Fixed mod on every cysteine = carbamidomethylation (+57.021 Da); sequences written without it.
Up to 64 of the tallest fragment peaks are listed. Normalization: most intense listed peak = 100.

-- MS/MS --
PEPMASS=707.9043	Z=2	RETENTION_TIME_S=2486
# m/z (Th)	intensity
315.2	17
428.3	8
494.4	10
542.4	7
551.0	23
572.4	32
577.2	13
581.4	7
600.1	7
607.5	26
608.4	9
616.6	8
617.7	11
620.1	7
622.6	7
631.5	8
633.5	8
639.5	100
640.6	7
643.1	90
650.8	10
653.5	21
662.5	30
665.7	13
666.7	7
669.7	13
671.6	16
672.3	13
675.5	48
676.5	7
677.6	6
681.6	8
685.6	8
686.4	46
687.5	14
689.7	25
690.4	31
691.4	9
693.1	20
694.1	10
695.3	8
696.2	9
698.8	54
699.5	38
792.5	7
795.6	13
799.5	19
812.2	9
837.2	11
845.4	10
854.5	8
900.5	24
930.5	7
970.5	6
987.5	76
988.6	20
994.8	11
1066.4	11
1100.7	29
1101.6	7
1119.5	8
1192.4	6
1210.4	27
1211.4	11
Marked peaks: {"987.5": "y9+", "698.8": "prec-H2O++", "686.4": "y6+", "572.4": "y5+", "1100.7": "y10+", "607.5": "y11++", "900.5": "y8+", "551.0": "y10++", "988.6": "y9+ 13C", "799.5": "y7+", "315.2": "b3+", "687.5": "y6+ 13C", "494.4": "y9++", "428.3": "b4+", "1101.6": "y10+ 13C", "970.5": "y9-NH3+"}
Plausible peptides:
1) SNIISTLNPTAKR (confident)
Mods: none
Calculated mass: 1413.7940 Da
Precursor mass error: +0.0 ppm
Bonds covered: 7 of 12
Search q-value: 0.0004
From protein: Glutaminyl-peptide cyclotransferase (QPCT, Q16769)
Location: 121-133
Observed mass: 1413.794 Da
Cleavage: one end was not made by the enzyme

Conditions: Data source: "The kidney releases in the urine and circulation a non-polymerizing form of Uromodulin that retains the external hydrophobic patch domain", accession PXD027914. Sample source (organism): Homo sapiens. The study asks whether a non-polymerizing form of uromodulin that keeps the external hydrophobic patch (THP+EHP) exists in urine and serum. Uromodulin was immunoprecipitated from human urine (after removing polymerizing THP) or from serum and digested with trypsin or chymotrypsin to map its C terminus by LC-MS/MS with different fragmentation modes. Experimental condition: method: Orbitrap Fusion Lumos, chymotrypsin digest, CID. The protein sample was treated with chymotrypsin for digestion. The peptide ions were fragmented by CID. The fragment scans are low resolution (about ±0.5 m/z).